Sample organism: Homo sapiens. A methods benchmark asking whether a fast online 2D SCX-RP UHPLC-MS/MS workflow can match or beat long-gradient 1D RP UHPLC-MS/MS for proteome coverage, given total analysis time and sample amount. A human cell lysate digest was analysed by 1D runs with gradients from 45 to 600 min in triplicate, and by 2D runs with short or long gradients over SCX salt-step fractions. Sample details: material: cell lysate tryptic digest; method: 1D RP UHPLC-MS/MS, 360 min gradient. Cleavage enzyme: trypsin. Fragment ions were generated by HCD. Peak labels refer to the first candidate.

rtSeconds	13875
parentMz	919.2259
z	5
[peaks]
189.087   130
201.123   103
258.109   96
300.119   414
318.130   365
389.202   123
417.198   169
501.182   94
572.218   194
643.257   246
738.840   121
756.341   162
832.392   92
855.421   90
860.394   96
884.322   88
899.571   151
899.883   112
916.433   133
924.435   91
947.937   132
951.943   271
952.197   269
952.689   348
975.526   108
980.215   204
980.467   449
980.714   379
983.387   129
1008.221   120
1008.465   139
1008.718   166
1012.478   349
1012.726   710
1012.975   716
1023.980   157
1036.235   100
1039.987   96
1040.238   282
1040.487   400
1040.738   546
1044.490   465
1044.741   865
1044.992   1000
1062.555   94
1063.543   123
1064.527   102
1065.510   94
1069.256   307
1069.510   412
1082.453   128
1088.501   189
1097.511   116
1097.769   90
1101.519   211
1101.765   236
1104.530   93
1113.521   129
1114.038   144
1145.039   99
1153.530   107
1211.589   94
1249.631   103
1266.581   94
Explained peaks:
m/z 738.84: y12++
m/z 860.39: y14++ +QD
m/z 924.44: y15++ +K
m/z 1088.50: y18++ +EAQ
m/z 1145.04: y19++ +L
m/z 189.09: b2 +TS
m/z 318.13: b3 +E
m/z 417.20: b4 +V
m/z 916.43: b8
m/z 1023.98: b18++
m/z 300.12: b3-H2O
m/z 756.34: b13-H2O++
m/z 389.20: a4
Proposed peptide: TSEVQELQ[+0.9840]NDLDRETSSLQELEAQKQDAQDRLDEMDQQK [0.25]; else TSEVQELQN[+0.9840]DLDRETSSLQELEAQKQDAQDRLDEMDQQK [0.20]; else TSEVQELQNDLDRETSSLQELEAQKQDAQDRLDEMDQQK selected as M+1 [0.15]; else TSEVQ[+0.9840]ELQNDLDRETSSLQELEAQKQDAQDRLDEMDQQK [0.15]